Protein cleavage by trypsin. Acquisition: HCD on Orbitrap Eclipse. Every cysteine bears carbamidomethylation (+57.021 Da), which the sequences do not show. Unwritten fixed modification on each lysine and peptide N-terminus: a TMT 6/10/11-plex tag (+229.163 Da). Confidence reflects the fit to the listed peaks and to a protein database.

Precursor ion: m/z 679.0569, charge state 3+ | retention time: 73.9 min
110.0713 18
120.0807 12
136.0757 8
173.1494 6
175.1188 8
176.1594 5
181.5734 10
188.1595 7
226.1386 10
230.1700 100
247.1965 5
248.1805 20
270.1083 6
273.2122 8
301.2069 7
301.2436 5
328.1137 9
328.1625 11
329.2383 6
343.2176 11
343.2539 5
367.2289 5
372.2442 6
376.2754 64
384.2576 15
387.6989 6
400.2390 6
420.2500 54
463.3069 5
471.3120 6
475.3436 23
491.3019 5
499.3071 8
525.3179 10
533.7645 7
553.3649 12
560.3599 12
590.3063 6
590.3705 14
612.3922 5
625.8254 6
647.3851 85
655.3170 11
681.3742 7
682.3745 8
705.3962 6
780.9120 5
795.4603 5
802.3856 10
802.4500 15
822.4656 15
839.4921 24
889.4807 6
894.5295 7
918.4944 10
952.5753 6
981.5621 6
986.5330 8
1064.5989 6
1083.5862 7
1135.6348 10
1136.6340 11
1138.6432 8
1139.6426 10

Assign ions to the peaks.
- y1 +K, 376.2754
- y2 +V, 475.3436
- y3 +D, 590.3705
- y4 +D, 705.3962
- y5 +P, 802.4500
- y6 +S, 889.4807
- y7 +P, 986.5330
- y8 +P, 1083.5862
- b1 +A, 301.2069
- b6, 839.4921
- b6^2, 420.2500
- b7 +L, 952.5753
- b8^2 +P, 525.3179
- b13^2, 780.9120
- b3-17, 553.3649
- b6-17, 822.4656
- a1, 273.2122
- int PGD, 270.1083
- int PDD, 328.1137
- tag ion, 230.1700

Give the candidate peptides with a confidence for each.
1. ALRPGDLPPSPDDVK	0.99

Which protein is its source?
Tripartite motif-containing protein 3 (Trim3, Q9R1R2), residues 418 to 432.